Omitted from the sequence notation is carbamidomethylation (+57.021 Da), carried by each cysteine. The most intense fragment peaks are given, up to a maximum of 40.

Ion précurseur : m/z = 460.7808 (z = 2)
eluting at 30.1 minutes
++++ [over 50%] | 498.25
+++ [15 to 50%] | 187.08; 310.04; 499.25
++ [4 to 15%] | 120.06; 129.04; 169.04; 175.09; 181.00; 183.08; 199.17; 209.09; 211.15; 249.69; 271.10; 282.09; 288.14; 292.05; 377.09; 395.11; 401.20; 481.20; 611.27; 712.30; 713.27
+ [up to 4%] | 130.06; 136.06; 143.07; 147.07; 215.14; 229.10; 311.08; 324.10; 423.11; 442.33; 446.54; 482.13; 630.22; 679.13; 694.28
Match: [Gln->pyro-Glu]-QPTLPLIR (confidence 0.99)
Modifications: cyclisation to pyroglutamate on the N-terminus; Formula: C43H73N11O11; Monoisotopic mass: 919.5491 Da; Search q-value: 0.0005; Source protein: Double-strand break repair protein (mre11, Q9XYZ4); Precursor neutral mass: 919.547 Da
Explained peaks: 175.09: y(1); 181.00: a(2); 209.09: b(2); 249.69: y(4)++; 271.10: y(2)-NH3; 282.09: a(3); 288.14: y(2); 292.05: b(3)-H2O; 310.04: b(3); 395.11: a(4); 401.20: y(3); 423.11: b(4); 481.20: y(4)-NH3; 482.13: y(4)-NH3 13C; 498.25: y(4); 499.25: y(4) 13C; 611.27: y(5); 694.28: y(6)-H2O; 712.30: y(6); 713.27: y(6) 13C

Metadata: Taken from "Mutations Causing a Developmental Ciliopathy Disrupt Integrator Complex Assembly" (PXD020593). The study's record names Drosophila melanogaster and Homo sapiens. Experimental condition: strain: S2. Proteins were proteolysed with trypsin. The measurements were made on Orbitrap Fusion. Expect fragment mass errors of up to 0.5 m/z.